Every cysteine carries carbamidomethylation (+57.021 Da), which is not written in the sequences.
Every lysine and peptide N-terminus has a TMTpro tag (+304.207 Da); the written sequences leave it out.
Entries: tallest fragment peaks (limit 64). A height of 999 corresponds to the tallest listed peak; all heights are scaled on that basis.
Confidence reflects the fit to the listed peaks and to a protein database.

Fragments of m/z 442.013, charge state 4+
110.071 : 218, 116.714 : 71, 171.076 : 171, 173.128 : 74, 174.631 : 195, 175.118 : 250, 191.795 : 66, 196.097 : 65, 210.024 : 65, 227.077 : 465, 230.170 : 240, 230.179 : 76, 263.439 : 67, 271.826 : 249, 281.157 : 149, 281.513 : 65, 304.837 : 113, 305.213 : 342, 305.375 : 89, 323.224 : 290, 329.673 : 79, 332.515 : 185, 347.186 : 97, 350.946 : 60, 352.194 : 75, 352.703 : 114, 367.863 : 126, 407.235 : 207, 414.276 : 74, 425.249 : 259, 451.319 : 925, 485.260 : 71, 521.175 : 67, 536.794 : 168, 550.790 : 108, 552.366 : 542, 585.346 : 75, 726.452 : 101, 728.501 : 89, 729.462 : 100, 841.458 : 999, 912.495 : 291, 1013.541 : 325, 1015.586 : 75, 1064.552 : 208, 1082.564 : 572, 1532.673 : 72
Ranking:
1) RGEGHATSLTK	0.98
Intensity explained: 50%; Bond coverage: 7 of 10; Measured neutral mass: 1764.023 Da; Stretches of unproven order: R1-G4
Marked peaks:
841.458: b5
451.319: y1
1082.564: b8-H2O
552.366: y2
305.213: tag ion
1013.541: b7
912.495: b6
110.071: H immonium
281.157: b5+++
352.703: b4++
304.837: b6+++
550.790: b8++

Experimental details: Digestion of the proteins employed trypsin. Spectra from Orbitrap Exploris 480. The software merged each recognised isotope cluster into one peak at charge 1.